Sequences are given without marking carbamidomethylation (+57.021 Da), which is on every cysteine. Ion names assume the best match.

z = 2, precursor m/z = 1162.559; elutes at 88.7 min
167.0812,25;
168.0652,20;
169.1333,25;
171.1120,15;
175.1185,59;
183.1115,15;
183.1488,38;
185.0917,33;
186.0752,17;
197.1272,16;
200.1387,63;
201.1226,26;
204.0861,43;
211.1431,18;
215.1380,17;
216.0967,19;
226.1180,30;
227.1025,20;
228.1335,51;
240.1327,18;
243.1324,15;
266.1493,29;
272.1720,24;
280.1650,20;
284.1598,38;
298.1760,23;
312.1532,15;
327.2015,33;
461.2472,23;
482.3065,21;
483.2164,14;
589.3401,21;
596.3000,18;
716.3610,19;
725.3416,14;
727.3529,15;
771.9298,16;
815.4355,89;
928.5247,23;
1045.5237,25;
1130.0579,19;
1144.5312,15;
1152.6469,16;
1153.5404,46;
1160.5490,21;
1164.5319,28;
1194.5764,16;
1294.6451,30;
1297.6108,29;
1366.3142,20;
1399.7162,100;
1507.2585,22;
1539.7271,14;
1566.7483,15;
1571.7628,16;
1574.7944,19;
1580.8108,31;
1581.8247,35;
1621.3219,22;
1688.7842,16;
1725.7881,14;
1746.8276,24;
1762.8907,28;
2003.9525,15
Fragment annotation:
175.1185 y1 +R
716.3610 y7
1045.5237 y10 +LTD
1160.5490 y11 +D
1297.6108 y12 +H
1539.7271 y14 +EI
1725.7881 y16 +AD
216.0967 a2
1153.5404 prec-H2O^2
Likeliest peptide: ENKNLADEIHDLTDQLGEGGR [high]
Monoisotopic mass: 2323.1040 Da
Matched intensity: 15%
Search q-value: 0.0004
Precursor neutral mass: 2323.103 Da
Order taken from the database: E1-L5, A6-D7, E8-I9, L12-D14, Q15-G20

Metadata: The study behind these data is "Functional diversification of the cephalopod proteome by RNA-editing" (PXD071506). Species in the dataset: Homo sapiens and Doryteuthis pealeii. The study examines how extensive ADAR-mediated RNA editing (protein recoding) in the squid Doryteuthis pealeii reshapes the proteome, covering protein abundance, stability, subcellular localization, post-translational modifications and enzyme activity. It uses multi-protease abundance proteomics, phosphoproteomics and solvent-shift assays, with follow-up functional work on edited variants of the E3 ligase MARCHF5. Proteins were proteolysed with trypsin. Setup: Orbitrap Exploris 480, HCD.